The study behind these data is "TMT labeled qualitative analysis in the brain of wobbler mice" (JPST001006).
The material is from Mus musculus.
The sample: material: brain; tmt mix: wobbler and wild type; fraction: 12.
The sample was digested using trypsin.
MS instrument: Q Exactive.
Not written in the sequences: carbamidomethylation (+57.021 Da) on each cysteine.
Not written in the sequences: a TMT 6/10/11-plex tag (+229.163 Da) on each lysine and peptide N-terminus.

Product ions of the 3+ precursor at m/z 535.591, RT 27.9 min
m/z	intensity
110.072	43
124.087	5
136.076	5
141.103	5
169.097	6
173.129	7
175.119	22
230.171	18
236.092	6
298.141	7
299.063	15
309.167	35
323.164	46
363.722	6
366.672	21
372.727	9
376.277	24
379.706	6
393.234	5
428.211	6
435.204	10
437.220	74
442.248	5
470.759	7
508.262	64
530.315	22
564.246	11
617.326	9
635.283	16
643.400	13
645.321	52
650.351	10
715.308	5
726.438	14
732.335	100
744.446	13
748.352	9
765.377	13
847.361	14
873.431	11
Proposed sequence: YDHLDPAEMER
How sure: 0.99
PTMs: only the fixed ones | Calculated mass: 1603.7503 Da | Explained intensity: 72% | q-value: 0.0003 | Organism: Mus musculus | Order not fixed by the main ion series: M9-E10
Annotation: 732.335 is y6 | 437.220 is b5++ | 508.262 is b2 | 645.321 is b3 | 323.164 is b3++ | 110.072 is imm H | 175.119 is y1 | 366.672 is y6++ | 230.171 is cleaved tag | 635.283 is y5 | 847.361 is y7 | 873.431 is b5 | 564.246 is y4 | 435.204 is y3 | 617.326 is a3 | 298.141 is int. PAE | 169.097 is int. PA | 428.211 is b5-H2O++ | 379.706 is b4++ | 393.234 is b1 | 141.103 is int. PA-CO | 715.308 is y6-NH3 | 136.076 is imm Y